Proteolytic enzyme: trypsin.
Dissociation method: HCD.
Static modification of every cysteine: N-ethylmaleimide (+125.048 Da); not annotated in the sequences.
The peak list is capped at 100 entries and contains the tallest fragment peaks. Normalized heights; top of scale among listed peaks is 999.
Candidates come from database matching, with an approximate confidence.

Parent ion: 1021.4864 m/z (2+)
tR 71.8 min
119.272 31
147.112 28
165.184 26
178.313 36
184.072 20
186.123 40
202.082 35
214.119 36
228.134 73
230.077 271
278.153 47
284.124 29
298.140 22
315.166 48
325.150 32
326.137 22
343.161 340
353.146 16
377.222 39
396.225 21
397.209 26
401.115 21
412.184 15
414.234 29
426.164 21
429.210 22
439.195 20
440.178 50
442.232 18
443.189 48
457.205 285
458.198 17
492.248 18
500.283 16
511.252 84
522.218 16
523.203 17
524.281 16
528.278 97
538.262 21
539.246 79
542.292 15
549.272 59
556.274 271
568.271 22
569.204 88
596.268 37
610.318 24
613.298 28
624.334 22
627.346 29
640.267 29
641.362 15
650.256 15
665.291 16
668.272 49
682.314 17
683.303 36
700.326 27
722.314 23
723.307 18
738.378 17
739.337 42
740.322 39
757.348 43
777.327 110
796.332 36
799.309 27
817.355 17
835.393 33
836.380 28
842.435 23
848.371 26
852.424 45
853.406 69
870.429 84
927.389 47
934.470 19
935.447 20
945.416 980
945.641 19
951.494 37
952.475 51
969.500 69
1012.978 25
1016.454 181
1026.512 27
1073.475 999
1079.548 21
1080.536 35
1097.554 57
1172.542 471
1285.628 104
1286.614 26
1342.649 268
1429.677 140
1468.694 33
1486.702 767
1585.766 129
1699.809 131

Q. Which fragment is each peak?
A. 147.112 [y1], 278.153 [y2], 377.222 [y3], 492.248 [y4], 549.272 [y5], 777.327 [y6], 848.371 [y7], 945.416 [y8], 1016.454 [y9], 1073.475 [y10], 1172.542 [y11], 1285.628 [y12], 1342.649 [y13], 1429.677 [y14], 1486.702 [y15], 1585.766 [y16], 1699.809 [y17], 230.077 [b2], 343.161 [b3], 457.205 [b4], 556.274 [b5], 613.298 [b6], 700.326 [b7], 757.348 [b8], 870.429 [b9], 969.500 [b10], 1026.512 [b11], 1097.554 [b12], 1468.694 [y15-H2O], 325.150 [b3-H2O], 326.137 [b3-NH3], 439.195 [b4-H2O], 440.178 [b4-NH3], 538.262 [b5-H2O], 539.246 [b5-NH3], 596.268 [b6-NH3], 682.314 [b7-H2O], 683.303 [b7-NH3], 739.337 [b8-H2O], 740.322 [b8-NH3], 852.424 [b9-H2O], 853.406 [b9-NH3], 951.494 [b10-H2O], 952.475 [b10-NH3], 1079.548 [b12-H2O], 1080.536 [b12-NH3], 202.082 [a2], 315.166 [a3], 429.210 [a4], 528.278 [a5], 842.435 [a9], 1012.978 [parent-NH3^2+], 186.123 [int(NV-CO)], 214.119 [int(NV)], 228.134 [int(IN)], 401.115 [int(CGD)], 442.232 [int(DINV)], 569.204 [int(PACGD)], 668.272 [int(PACGDV)]

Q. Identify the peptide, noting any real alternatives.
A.
  NDINVGSGLVGAPACGDVMK | near certain, 99%

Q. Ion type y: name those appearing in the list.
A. y1, y2, y3, y4, y5, y6, y7, y8, y9, y10, y11, y12, y13, y14, y15, y16 and y17.

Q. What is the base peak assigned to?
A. Peak at m/z 1073.475, assigned y10: the last 10 residues (GAPACGDVMK), charge 1+.

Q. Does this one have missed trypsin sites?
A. No.

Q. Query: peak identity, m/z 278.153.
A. m/z 278.153 is due to y2, that is, the last 2 residues (MK), charge 1+.